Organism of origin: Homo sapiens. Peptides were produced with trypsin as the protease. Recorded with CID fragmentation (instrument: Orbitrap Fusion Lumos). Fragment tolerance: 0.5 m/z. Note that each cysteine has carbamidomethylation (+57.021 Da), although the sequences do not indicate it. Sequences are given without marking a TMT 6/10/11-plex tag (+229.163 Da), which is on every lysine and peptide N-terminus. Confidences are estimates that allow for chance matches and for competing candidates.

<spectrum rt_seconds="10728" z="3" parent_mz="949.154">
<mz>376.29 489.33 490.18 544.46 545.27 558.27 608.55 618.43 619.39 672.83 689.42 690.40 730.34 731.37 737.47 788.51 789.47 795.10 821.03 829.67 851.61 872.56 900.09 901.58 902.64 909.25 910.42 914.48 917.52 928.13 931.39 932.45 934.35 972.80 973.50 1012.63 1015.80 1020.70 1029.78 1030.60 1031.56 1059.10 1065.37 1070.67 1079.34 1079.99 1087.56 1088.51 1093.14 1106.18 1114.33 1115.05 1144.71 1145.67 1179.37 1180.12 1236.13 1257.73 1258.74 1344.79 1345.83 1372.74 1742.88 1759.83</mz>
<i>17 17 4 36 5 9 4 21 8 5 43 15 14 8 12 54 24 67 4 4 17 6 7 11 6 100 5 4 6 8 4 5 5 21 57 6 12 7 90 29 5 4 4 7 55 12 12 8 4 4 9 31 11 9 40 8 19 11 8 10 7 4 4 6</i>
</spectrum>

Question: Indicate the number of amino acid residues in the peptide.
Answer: Residues: 21.

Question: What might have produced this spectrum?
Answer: RGDGDLEDQEEDIDQIVAEIK, 99%

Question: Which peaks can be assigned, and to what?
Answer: 376.29 (y1 +K); 489.33 (y2 +I); 618.43 (y3 +E); 689.42 (y4 +A); 788.51 (y5 +V); 901.58 (y6 +I); 1144.71 (y8 +DQ); 1257.73 (y9 +I); 1372.74 (y10 +D); 558.27 (b3 +RGD); 730.34 (b5 +GD); 1087.56 (b8 +LED); 544.46 (b8^2+); 672.83 (b10^2+ +QE); 737.47 (b11^2+ +E); 795.10 (b12^2+ +D); 851.61 (b13^2+ +I); 909.25 (b14^2+ +D); 972.80 (b15^2+ +Q); 1079.34 (b17^2+ +IV); 1114.33 (b18^2+ +A); 1179.37 (b19^2+ +E); 1012.63 (y7-17); 900.09 (b14-18^2+); 1020.70 (b16-18^2+); 1029.78 (y7 or b16^2+); 490.18 (y2 iso1); 619.39 (y3 iso1); 690.40 (y4 iso1); 731.37 (b5 iso1); 789.47 (y5 iso1); 902.64 (y6 iso1); 1088.51 (b8 iso1); 1145.67 (y8 iso1); 1258.74 (y9 iso1)

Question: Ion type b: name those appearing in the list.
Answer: b3, b5, b8, b10, b11, b12, b13, b14, b15, b17, b18 and b19.

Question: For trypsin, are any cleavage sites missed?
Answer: 1 missed: after R1.

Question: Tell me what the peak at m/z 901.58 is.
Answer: m/z 901.58 = y6; the last 6 residues (IVAEIK), charge 1+.

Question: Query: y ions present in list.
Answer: y1, y2, y3, y4, y5, y6, y8, y9 and y10.